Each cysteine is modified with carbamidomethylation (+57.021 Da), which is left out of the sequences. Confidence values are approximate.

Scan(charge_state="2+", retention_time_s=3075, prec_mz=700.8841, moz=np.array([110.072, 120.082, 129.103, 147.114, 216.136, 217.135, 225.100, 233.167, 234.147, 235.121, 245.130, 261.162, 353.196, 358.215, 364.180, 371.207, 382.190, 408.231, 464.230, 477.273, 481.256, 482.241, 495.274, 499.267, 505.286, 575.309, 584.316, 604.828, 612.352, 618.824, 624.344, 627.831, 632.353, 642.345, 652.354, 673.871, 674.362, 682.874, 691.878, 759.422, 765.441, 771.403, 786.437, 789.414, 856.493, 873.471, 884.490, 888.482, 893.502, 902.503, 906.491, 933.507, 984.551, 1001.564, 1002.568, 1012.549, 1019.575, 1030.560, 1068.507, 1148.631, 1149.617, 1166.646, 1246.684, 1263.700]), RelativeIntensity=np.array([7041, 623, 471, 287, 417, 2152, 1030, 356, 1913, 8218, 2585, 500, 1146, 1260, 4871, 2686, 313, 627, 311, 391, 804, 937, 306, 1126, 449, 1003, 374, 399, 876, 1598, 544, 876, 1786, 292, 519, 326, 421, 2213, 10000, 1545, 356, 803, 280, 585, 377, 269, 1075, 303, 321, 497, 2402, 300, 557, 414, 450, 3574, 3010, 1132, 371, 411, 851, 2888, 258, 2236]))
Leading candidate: HPFLFFIQHSK
P(correct): 0.99
Lower-ranked matches: none close
Formula: C70H97N17O14
Precursor mass error: +9.7 ppm
Intensity explained: 92%
Protein match: Serpin B6 (SERPINB6, P35237)
Location: 353-363
Protein's organism: Homo sapiens
Assigned peaks: {"y1": 147.114, "y2": 234.147, "y3": 371.207, "y4": 499.267, "y5": 612.352, "y6": 759.422, "y7": 906.491, "y8": 1019.575, "y9": 1166.646, "y10": 1263.700, "y10++": 632.353, "b2": 235.121, "b3": 382.190, "b4": 495.274, "b5": 642.345, "b6": 789.414, "b7": 902.503, "b8": 1030.560, "b9++": 584.316, "b10++": 627.831, "y1-H2O": 129.103, "y2-H2O": 216.136, "y3-H2O": 353.196, "y4-H2O": 481.256, "y4-NH3": 482.241, "y7-H2O": 888.482, "y8-H2O": 1001.564, "y9-H2O": 1148.631, "y10-NH3": 1246.684, "b3-H2O": 364.180, "b6-H2O": 771.403, "b7-H2O": 884.490, "b8-H2O": 1012.549, "b9-H2O": 1149.617, "b9-H2O++": 575.309, "b10-H2O++": 618.824, "a8": 1002.568, "prec-H2O++": 691.878, "int PF-CO": 217.135, "int HS": 225.100, "int FL-CO": 233.167, "int PF": 245.130, "int FL": 261.162, "int PFL": 358.215, "int FLF": 408.231, "int PFLF": 505.286, "int PFLFF": 652.354, "int PFLFFI": 765.441, "imm H": 110.072, "imm F": 120.082}

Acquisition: Species: Homo sapiens. Acquired with HCD fragmentation.